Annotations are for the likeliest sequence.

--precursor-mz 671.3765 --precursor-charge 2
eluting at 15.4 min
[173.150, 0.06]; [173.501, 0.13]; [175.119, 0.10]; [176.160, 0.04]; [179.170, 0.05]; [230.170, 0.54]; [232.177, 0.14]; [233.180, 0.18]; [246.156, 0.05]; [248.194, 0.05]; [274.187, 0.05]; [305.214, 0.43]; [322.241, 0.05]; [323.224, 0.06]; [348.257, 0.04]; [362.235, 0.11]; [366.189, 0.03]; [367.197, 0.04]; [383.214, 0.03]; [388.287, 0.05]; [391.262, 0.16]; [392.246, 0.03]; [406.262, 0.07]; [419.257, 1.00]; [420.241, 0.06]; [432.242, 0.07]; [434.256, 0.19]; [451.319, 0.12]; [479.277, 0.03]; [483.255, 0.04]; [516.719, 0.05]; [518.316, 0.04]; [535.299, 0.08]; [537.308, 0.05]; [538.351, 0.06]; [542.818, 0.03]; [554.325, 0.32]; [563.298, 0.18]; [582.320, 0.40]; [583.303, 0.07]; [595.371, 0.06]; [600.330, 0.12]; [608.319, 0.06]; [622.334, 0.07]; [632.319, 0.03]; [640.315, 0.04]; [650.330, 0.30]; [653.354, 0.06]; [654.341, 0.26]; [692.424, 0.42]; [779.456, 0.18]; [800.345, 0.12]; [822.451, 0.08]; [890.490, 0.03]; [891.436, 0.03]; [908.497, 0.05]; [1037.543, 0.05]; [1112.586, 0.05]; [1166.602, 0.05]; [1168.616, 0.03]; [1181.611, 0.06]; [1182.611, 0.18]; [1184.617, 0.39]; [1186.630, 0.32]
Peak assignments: 305.214 = whole tag, 406.262 = a1, 434.256 = b1, 451.319 = y1, 535.299 = a2, 538.351 = y2, 563.298 = b2, 595.371 = y3, 622.334 = a3, 632.319 = b3-H2O, 650.330 = b3, 692.424 = y4, 779.456 = y5, 890.490 = y6-H2O, 891.436 = b6, 908.497 = y6
Sequence: (+304.21)-EESPGSK(+304.21) 99%
PTMs: a TMTpro tag on the N-terminus and a TMTpro tag on K7; Calculated monoisotopic mass: 1340.7433 Da; Precursor mass error: -3.6 ppm; Bond coverage: 6 of 6; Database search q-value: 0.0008; Observed mass: 1340.738 Da

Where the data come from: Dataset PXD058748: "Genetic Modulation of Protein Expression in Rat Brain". The sample analysed here came from Rattus norvegicus. Recorded for this sample: material: whole brain. The enzyme used for digestion was trypsin. Acquired on Orbitrap Fusion with HCD.